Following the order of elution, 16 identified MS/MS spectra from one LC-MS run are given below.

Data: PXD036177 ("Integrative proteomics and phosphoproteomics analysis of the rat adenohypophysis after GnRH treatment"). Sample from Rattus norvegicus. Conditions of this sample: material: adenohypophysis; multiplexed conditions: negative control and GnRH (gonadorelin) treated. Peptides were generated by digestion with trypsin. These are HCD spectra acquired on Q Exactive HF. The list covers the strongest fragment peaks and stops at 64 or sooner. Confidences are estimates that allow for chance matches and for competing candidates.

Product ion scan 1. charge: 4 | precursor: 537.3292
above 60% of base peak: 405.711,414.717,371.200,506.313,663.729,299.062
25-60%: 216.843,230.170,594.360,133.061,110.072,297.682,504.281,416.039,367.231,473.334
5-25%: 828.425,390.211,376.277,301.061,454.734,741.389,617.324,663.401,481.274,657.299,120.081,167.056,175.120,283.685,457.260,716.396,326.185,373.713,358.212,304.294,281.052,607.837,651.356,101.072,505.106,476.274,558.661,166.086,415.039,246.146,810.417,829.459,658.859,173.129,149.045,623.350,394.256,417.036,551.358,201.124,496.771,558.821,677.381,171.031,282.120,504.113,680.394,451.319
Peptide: [+229.1629]-K[+229.1629]AEEEAEAK[+229.1629]PK[+229.1629] [probable, 90%]
Matched peaks: y1+ = 376.28, y2+ = 473.33, y4++ = 451.32, y6++ = 551.36, y8++ = 680.39, b3++ = 394.26, b6++ = 558.82, b7++ = 623.35, b8++ = 658.86, b9+++ = 558.66, tag ion = 230.17

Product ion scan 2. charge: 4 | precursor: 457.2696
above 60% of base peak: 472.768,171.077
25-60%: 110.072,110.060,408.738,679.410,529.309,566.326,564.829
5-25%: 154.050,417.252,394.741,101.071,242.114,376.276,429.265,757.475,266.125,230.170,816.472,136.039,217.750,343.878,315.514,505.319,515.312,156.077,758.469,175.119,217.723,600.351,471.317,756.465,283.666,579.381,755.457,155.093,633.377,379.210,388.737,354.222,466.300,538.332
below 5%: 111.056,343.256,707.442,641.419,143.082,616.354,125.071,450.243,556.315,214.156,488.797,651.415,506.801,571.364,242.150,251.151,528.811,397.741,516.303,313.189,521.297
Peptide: [+229.1629]-HVIQSISAQQEK[+229.1629] [probable, 90%]
Matched peaks: y1+ = 376.28, y2+ = 505.32, y3+ = 633.38, b2+ = 466.30, b3+ = 579.38, b4+ = 707.44, b4++ = 354.22, b5++ = 397.74, y3-NH3+ = 616.35, b5-H2O++ = 388.74, b7-H2O++ = 488.80, imm Q = 101.07, imm H = 110.07, tag ion = 230.17

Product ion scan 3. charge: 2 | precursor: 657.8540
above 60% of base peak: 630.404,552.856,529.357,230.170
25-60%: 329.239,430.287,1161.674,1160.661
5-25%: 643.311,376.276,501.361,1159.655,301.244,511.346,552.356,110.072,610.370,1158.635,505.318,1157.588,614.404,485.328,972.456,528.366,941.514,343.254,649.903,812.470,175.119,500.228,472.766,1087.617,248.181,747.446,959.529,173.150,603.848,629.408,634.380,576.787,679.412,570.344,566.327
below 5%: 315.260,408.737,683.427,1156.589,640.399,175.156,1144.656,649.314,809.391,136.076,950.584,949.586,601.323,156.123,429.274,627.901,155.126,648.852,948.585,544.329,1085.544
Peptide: [+229.1629]-LYATGYGAGGR [probable, 90%]
Matched peaks: y1+ = 175.12, y9+ = 809.39, y10+ = 972.46, b1+ = 343.25, a1+ = 315.26, precursor-H2O++ = 648.85, imm Y = 136.08, tag ion = 230.17

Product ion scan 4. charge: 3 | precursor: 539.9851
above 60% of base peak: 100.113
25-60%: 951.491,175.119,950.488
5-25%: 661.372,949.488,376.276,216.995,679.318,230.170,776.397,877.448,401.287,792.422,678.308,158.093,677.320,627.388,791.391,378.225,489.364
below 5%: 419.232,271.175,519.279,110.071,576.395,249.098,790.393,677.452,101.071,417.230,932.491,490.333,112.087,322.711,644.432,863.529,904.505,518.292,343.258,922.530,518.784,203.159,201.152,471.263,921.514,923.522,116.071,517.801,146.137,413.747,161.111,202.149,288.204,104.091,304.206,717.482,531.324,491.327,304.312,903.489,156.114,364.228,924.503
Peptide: [+229.1629]-IFHQADTSLK[+229.1629] [probable, 90%]
Matched peaks: y1+ = 376.28, y2+ = 489.36, y3+ = 576.40, y4+ = 677.45, y6+ = 863.53, b1+ = 343.26, b2+ = 490.33, b3+ = 627.39, b4++ = 378.23, b5++ = 413.75, b6++ = 471.26, b6-NH3+ = 924.50, imm Q = 101.07, imm H = 110.07, tag ion = 230.17

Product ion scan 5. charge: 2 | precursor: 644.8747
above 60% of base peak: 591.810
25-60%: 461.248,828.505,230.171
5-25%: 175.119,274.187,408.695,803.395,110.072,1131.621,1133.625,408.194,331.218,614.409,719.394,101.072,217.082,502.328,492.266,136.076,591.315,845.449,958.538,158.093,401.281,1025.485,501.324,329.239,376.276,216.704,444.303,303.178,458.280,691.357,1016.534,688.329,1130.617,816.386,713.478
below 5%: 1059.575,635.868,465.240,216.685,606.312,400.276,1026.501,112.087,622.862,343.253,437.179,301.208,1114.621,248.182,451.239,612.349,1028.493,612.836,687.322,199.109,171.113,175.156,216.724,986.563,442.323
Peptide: [+229.1629]-TLGLVDTGQR [confident, 99%]
Matched peaks: y1+ = 175.12, y2+ = 303.18, y4+ = 461.25, y8+ = 845.45, y9+ = 958.54, b1+ = 331.22, b2+ = 444.30, b3+ = 501.32, b4+ = 614.41, b5+ = 713.48, b6+ = 828.51, y1-NH3+ = 158.09, precursor-H2O++ = 635.87, imm Q = 101.07, imm R-NH3 = 112.09, tag ion = 230.17

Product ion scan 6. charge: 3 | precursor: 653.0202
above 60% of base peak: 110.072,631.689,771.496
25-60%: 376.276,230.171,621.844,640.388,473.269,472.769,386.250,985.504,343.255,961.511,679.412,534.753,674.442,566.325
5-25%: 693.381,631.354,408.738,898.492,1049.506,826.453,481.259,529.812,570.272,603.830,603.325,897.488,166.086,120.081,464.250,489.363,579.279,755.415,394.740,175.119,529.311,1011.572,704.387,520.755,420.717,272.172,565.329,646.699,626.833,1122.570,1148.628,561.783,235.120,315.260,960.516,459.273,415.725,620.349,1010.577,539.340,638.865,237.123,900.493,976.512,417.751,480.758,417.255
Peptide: [+229.1629]-M[+15.9949]LLDSEDHPGQLK[+229.1629] [probable, 90%]
Matched peaks: y1+ = 376.28, y2+ = 489.36, y4+ = 674.44, y5+ = 771.50, y5++ = 386.25, b7+ = 1049.51, b7-CH4SO+ = 985.50, b8-CH4SO+ = 1122.57, precursor-CH4SO+++ = 631.69, imm H = 110.07, tag ion = 230.17
Probably co-isolated: [+229.1629]-AQHLHQLAADTYK[+229.1629], 3+, precursor 652.04. Ions: y2+ = 539.34, b3+ = 566.33, y3+ = 640.39, b4+ = 679.41, y4+ = 755.42, y5+ = 826.45, y6+ = 897.49, y7+ = 1010.58

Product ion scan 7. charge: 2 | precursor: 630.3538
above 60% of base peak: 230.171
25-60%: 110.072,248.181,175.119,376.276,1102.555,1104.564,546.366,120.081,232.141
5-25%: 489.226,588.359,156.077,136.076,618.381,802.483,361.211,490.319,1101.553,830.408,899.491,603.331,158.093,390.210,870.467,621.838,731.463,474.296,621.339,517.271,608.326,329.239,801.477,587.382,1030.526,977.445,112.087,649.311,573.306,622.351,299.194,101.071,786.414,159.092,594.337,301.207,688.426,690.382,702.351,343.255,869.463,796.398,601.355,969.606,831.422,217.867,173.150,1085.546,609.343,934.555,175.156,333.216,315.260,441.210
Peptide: [+229.1629]-MILTNPEGR [confident, 99%]
Matched peaks: y1+ = 175.12, y2+ = 232.14, y7+ = 786.41, y8+ = 899.49, b1+ = 361.21, b2+ = 474.30, b3+ = 587.38, b4+ = 688.43, b5+ = 802.48, y1-NH3+ = 158.09, y4-NH3+ = 441.21, a1+ = 333.22, precursor-H2O++ = 621.34, precursor-NH3++ = 621.84, imm R-NH3 = 112.09, tag ion = 230.17

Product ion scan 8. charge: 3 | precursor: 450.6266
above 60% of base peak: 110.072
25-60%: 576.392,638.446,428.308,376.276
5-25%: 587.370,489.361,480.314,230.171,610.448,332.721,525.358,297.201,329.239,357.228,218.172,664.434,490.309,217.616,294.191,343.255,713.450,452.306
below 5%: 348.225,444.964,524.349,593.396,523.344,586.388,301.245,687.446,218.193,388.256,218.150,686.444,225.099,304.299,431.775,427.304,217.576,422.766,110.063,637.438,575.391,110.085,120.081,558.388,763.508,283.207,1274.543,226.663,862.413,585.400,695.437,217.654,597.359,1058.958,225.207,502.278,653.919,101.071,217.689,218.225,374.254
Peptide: [+229.1629]-LHLAVPNK[+229.1629] [confident, 99%]
Matched peaks: y1+ = 376.28, y3+ = 587.37, y3++ = 294.19, y4+ = 686.44, b1+ = 343.26, b2+ = 480.31, b3+ = 593.40, b3++ = 297.20, b4+ = 664.43, b4++ = 332.72, b5+ = 763.51, b3-H2O+ = 575.39, imm H = 110.07, tag ion = 230.17
Probably co-isolated: [+229.1629]-VVPLHSLK[+229.1629], 3+, precursor 450.97. Ions: b2+ = 428.31, y2+ = 489.36, b3+ = 525.36, y3+ = 576.39, b4+ = 638.45, y4+ = 713.45

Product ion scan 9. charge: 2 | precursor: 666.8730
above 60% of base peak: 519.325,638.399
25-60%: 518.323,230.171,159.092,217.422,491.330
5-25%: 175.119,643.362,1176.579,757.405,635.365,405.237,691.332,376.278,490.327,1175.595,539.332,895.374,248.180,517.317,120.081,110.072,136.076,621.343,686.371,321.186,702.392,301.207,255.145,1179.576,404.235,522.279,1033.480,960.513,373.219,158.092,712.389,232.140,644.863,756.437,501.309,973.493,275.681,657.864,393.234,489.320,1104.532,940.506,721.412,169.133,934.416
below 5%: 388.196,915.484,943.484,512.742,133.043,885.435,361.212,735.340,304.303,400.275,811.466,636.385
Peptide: [+229.1629]-YEVPLETPR [probable, 90%]
Matched peaks: y1+ = 175.12, y3+ = 373.22, y6+ = 712.39, y7+ = 811.47, y8+ = 940.51, b1+ = 393.23, b2+ = 522.28, b3+ = 621.34, b6+ = 960.51, y1-NH3+ = 158.09, y2-NH3+ = 255.15, precursor-H2O++ = 657.86, imm Y = 136.08, tag ion = 230.17

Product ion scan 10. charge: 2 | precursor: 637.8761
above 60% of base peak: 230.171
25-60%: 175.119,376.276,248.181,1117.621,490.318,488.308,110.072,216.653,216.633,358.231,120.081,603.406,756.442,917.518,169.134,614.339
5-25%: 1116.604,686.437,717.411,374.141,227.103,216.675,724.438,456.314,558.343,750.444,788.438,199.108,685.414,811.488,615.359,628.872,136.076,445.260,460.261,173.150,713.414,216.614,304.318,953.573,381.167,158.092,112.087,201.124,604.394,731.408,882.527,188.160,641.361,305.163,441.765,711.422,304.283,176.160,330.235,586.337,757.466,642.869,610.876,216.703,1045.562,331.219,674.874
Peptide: [+229.1629]-QSIGPVAAFR [confident, 99%]
Matched peaks: y1+ = 175.12, y7+ = 717.41, y9+ = 917.52, b1+ = 358.23, b2+ = 445.26, b3+ = 558.34, b4+ = 615.36, b6+ = 811.49, b7+ = 882.53, b8+ = 953.57, y1-NH3+ = 158.09, y2-NH3+ = 305.16, a1+ = 330.24, precursor-H2O++ = 628.87, imm R-NH3 = 112.09, imm F = 120.08, tag ion = 230.17

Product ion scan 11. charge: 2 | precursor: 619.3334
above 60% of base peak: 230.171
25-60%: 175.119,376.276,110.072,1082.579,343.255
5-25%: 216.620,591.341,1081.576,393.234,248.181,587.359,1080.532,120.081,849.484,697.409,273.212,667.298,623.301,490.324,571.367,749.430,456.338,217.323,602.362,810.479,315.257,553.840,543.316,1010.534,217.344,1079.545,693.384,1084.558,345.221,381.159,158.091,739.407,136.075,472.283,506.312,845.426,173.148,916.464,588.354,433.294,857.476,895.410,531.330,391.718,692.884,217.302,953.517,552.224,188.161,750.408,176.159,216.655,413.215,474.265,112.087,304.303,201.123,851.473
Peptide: [+229.1629]-LIDNC[+57.0215]AFR [confident, 98%]
Matched peaks: y1+ = 175.12, y5+ = 667.30, y7+ = 895.41, b1+ = 343.26, b2+ = 456.34, b3+ = 571.37, b6+ = 916.46, y1-NH3+ = 158.09, a1+ = 315.26, imm R-NH3 = 112.09, imm F = 120.08, tag ion = 230.17

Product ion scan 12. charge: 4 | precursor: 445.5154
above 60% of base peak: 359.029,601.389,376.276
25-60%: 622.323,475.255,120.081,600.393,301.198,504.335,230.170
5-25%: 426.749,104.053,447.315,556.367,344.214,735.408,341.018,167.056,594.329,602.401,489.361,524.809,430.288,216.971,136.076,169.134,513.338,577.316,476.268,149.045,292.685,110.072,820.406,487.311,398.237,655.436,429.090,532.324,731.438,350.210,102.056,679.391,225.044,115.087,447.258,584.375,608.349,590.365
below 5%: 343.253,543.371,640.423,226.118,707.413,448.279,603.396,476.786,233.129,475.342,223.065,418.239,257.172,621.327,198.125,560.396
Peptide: [+229.1629]-ISLGMPVGPNAHK[+229.1629] [confident, 99%]
Matched peaks: y1+ = 376.28, y2+ = 513.34, y2++ = 257.17, y3+ = 584.38, y3++ = 292.69, y5++ = 398.24, y6++ = 426.75, y8++ = 524.81, y8+++ = 350.21, b1+ = 343.25, b2+ = 430.29, b3+ = 543.37, b4+ = 600.39, b5+ = 731.44, y6-NH3++ = 418.24, imm M = 104.05, imm H = 110.07, tag ion = 230.17

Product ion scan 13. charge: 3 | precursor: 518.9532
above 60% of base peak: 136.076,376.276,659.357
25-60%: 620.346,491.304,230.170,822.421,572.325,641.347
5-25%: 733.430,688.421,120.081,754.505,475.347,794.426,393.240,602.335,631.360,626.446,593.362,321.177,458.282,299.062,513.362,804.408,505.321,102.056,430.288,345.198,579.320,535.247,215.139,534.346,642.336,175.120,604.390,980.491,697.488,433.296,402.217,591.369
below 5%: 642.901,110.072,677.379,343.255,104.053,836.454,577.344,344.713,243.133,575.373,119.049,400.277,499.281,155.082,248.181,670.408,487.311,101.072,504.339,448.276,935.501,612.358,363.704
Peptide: [+229.1629]-DLNSYLEDK[+229.1629] [confident, 99%]
Matched peaks: y1+ = 376.28, y2+ = 491.30, y3+ = 620.35, y4+ = 733.43, b1+ = 345.20, b2+ = 458.28, b3+ = 572.33, b4+ = 659.36, b5+ = 822.42, b6+ = 935.50, y3-H2O+ = 602.34, b4-H2O+ = 641.35, b4-NH3+ = 642.34, b5-H2O+ = 804.41, a2+ = 430.29, a4+ = 631.36, a5+ = 794.43, internal LE-CO = 215.14, internal LE = 243.13, imm E = 102.06, imm Y = 136.08, tag ion = 230.17

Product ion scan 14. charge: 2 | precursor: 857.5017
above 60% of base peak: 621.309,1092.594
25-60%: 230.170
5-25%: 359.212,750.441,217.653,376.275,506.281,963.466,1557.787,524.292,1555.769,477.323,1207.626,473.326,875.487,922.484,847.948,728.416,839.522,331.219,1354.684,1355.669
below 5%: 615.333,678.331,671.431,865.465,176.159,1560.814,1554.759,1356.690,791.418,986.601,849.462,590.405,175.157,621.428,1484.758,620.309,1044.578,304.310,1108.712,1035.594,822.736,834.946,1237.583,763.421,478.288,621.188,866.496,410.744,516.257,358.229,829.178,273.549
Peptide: [+229.1629]-DGNVIFPAPTPK[+229.1629] [probable, 90%]
Matched peaks: y1+ = 376.28, y2+ = 473.33, y4+ = 671.43, y6+ = 839.52, y7+ = 986.60, b3+ = 516.26, b4+ = 615.33, b5+ = 728.42, b6+ = 875.49, tag ion = 230.17

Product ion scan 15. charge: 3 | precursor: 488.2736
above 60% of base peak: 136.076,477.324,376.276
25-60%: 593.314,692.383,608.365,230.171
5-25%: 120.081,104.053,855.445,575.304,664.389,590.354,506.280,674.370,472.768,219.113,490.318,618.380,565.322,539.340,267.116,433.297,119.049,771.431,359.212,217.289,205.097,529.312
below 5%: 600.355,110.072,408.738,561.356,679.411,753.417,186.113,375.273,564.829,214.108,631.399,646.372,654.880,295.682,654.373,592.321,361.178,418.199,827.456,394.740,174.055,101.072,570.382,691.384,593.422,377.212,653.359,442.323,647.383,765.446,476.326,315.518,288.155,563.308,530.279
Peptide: [+229.1629]-EFSVYMTK[+229.1629] [confident, 99%]
Matched peaks: y1+ = 376.28, y2+ = 477.32, y3+ = 608.37, y4+ = 771.43, b1+ = 359.21, b2+ = 506.28, b3+ = 593.31, b4+ = 692.38, b5+ = 855.45, y3-H2O+ = 590.35, y3-H2O++ = 295.68, y4-H2O+ = 753.42, y4-H2O++ = 377.21, b3-H2O+ = 575.30, b4-H2O+ = 674.37, a3+ = 565.32, a4+ = 664.39, a5+ = 827.46, imm M = 104.05, imm F = 120.08, imm Y = 136.08, tag ion = 230.17

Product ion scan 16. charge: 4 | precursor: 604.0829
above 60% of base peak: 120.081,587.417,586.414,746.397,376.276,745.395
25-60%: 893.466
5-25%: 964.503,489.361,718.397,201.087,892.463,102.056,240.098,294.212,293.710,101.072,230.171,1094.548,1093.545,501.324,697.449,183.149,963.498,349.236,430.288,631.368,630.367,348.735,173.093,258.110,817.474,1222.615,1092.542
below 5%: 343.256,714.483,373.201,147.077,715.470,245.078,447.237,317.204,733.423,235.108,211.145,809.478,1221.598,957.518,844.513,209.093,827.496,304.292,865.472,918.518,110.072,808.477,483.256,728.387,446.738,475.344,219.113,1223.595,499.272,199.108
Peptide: [+229.1629]-LPYDVTPEQALSHEEVK[+229.1629] [probable, 90%]
Matched peaks: y1+ = 376.28, y2+ = 475.34, y4+ = 733.42, y6+ = 957.52, y11+++ = 499.27, b1+ = 343.26, b4+ = 718.40, b5+ = 817.47, b6+ = 918.52, imm Q = 101.07, imm E = 102.06, imm H = 110.07, tag ion = 230.17